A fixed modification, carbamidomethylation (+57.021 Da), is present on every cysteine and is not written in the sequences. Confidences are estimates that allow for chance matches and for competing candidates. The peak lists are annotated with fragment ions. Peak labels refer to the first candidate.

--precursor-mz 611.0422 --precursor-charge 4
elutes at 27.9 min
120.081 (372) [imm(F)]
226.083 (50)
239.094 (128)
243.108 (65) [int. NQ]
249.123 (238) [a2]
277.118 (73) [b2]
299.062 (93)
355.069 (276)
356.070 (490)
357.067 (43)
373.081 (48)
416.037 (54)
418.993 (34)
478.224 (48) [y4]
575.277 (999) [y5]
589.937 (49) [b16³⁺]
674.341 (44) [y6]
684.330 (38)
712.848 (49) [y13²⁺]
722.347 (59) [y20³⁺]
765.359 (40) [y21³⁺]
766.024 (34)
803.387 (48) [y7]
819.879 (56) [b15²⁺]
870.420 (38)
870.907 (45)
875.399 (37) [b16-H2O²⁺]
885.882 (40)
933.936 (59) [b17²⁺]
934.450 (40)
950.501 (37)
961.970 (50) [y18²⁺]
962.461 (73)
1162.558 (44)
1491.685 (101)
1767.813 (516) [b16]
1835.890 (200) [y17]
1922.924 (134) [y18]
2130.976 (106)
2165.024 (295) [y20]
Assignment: FENQSPDAKHRDAAAEVPSRDT [strong, 90%]
Error: +1.2 ppm | Matched intensity: 65% | Source protein: Chromogranin-A (Chga, P26339) | Stretches of unproven order: N3-Q4, P6-K9, H10-A15, S19-T22

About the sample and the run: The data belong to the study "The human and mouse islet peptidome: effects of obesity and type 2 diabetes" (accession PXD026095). The study's record names Homo sapiens and Mus musculus. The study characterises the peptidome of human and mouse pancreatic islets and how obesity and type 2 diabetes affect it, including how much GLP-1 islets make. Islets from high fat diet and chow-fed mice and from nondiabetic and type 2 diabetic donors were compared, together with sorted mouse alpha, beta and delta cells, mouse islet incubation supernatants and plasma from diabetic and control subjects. The spectra come from peptides that were not subjected to protease digestion. The mass spectrometer used for acquisition was Q Exactive.